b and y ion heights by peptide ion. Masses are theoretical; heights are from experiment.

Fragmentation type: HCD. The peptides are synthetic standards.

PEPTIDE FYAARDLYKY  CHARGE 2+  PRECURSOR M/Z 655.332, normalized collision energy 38
182.081 (22) = y1
310.176 (41) = y2
311.139 (29) = b2
362.674 (2) = b6++
382.176 (17) = b3
453.213 (3) = b4
473.239 (3) = y3
500.267 (2) = y8++
609.314 (14) = b5
701.350 (2) = y5
724.341 (100) = b6
837.425 (51) = b7
857.452 (3) = y6
928.489 (14) = y7
999.526 (73) = y8
1000.489 (66) = b8
1128.584 (12) = b9
1162.589 (22) = y9

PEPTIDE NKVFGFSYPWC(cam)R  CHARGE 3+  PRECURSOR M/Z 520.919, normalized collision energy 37
175.119 (13) = y1
243.145 (8) = b2
309.644 (35) = y4++
335.150 (13) = y2
342.214 (7) = b3
489.282 (3) = b4
521.229 (46) = y3
546.303 (7) = b5
618.282 (100) = y4
693.372 (5) = b6
780.404 (6) = b7
781.345 (6) = y5
868.377 (4) = y6

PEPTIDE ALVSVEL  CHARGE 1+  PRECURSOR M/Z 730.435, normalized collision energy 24
132.102 (16) = y1
185.128 (11) = b2
261.145 (12) = y2
284.197 (17) = b3
360.213 (11) = y3
371.229 (33) = b4
447.245 (33) = y4
470.297 (78) = b5
546.313 (31) = y5
599.340 (100) = b6

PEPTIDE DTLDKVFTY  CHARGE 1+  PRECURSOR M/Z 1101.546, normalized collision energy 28
182.081 (4) = y1
217.082 (13) = b2
330.166 (7) = b3
445.193 (30) = b4
573.288 (23) = b5
657.361 (10) = y5
672.356 (100) = b6
772.388 (18) = y6
819.425 (46) = b7
920.472 (57) = b8

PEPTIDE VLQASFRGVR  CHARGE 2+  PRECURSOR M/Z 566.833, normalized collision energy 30
175.119 (100) = y1
213.160 (39) = b2
274.187 (3) = y2
331.209 (27) = y3
341.218 (31) = b3
361.209 (4) = y6++
396.727 (4) = y7++
412.255 (5) = b4
460.757 (52) = y8++
487.310 (3) = y4
517.299 (55) = y9++
646.356 (3) = b6
721.410 (12) = y6
792.448 (24) = y7
802.457 (12) = b7
920.506 (29) = y8
958.547 (51) = b9

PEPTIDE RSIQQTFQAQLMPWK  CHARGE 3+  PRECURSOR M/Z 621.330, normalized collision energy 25
147.113 (22) = y1
243.145 (4) = b4++
307.174 (13) = b5++
333.192 (4) = y2
357.224 (13) = b3
357.698 (35) = b6++
430.245 (100) = y3
485.283 (30) = b4
495.262 (17) = b8++
530.780 (35) = b9++
561.285 (48) = y4
574.800 (4) = y9++
594.810 (35) = b10++
613.342 (39) = b5
651.352 (43) = b11++
674.369 (39) = y5
714.389 (61) = b6
802.428 (39) = y6
861.458 (43) = b7
873.465 (74) = y7
989.516 (17) = b8
1001.524 (65) = y8
1060.553 (13) = b9
1148.592 (13) = y9
1188.612 (4) = b10

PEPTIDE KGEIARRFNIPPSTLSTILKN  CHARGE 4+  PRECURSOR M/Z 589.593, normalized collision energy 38
133.061 (47) = y1
186.124 (5) = b2
244.166 (3) = y4++
261.156 (100) = y2
374.240 (63) = y3
395.900 (5) = b10+++
428.250 (60) = b4
460.602 (8) = b12+++
487.324 (23) = y4
489.612 (5) = b13+++
523.295 (5) = b14+++
536.804 (23) = b9++
585.840 (8) = y11++
588.372 (25) = y5
593.346 (30) = b10++
641.873 (23) = b11++
655.389 (5) = b6
675.404 (50) = y6
733.915 (50) = b13++
784.439 (73) = b14++
788.488 (8) = y7
840.981 (15) = b15++
935.021 (5) = b17++

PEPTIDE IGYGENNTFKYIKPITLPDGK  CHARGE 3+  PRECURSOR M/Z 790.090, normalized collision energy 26
147.113 (5) = y1
171.113 (16) = b2
204.134 (51) = y2
319.161 (4) = y3
334.176 (6) = b3
391.198 (4) = b4
416.214 (53) = y4
420.745 (25) = y8++
484.792 (14) = y9++
520.240 (4) = b5
529.298 (6) = y5
541.334 (2) = y10++
562.772 (1) = b10++
622.866 (7) = y11++
630.346 (14) = y6
644.304 (10) = b11++
686.914 (4) = y12++
700.846 (4) = b12++
743.430 (5) = y7
748.326 (2) = b7
760.448 (4) = y13++
764.893 (11) = b13++
810.972 (8) = y14++
813.420 (3) = b14++
840.483 (100) = y8
849.374 (3) = b8
867.993 (8) = y15++
869.962 (3) = b15++
920.486 (3) = b16++
925.015 (24) = y16++
968.578 (20) = y9
977.028 (9) = b17++
989.536 (14) = y17++
996.442 (4) = b9
1018.047 (56) = y18++
1081.662 (6) = y10
1083.068 (22) = b19++
1099.578 (23) = y19++
1111.578 (3) = b20++
1124.537 (5) = b10
1128.089 (55) = y20++
1244.725 (5) = y11
1287.600 (13) = b11
1372.820 (2) = y12
1400.684 (21) = b12
1519.888 (1) = y13
1528.779 (5) = b13
1839.964 (1) = b16

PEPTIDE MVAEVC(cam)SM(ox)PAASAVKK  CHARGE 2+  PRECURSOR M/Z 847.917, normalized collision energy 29
147.113 (11) = y1
231.116 (64) = b2
275.208 (21) = y2
302.153 (52) = b3
374.276 (9) = y3
431.196 (73) = b4
445.313 (9) = y4
530.264 (22) = b5
532.345 (22) = y5
583.289 (6) = y11++
603.382 (12) = y6
632.823 (13) = y12++
690.295 (6) = b6
697.344 (11) = y13++
732.863 (43) = y14++
771.472 (100) = y8
782.397 (8) = y15++
918.508 (17) = y9
924.362 (6) = b8
1005.540 (39) = y10
1165.570 (76) = y11
1264.639 (33) = y12
1393.681 (11) = y13
1464.719 (16) = y14

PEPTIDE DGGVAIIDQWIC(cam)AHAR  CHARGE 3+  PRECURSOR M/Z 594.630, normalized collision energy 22
173.056 (3) = b2
230.077 (16) = b3
329.146 (16) = b4
400.183 (7) = b5
513.267 (3) = b6
521.256 (2) = y8++
578.769 (7) = y9++
614.283 (3) = y5
635.311 (26) = y10++
691.854 (26) = y11++
727.367 (100) = y6
776.906 (5) = y13++
805.417 (5) = y14++

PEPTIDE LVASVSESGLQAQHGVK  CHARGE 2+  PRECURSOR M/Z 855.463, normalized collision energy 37
147.113 (11) = y1
213.160 (100) = b2
246.181 (3) = y2
284.197 (25) = b3
303.203 (18) = y3
371.229 (17) = b4
440.262 (57) = y4
469.264 (2) = y9++
512.780 (3) = y10++
568.320 (13) = y5
577.302 (1) = y11++
620.818 (4) = y12++
639.357 (27) = y6
767.416 (15) = y7
880.500 (8) = y8
937.521 (22) = y9
1024.553 (32) = y10
1153.596 (13) = y11
1240.628 (43) = y12
1339.696 (8) = y13
1426.729 (6) = y14
1497.766 (8) = y15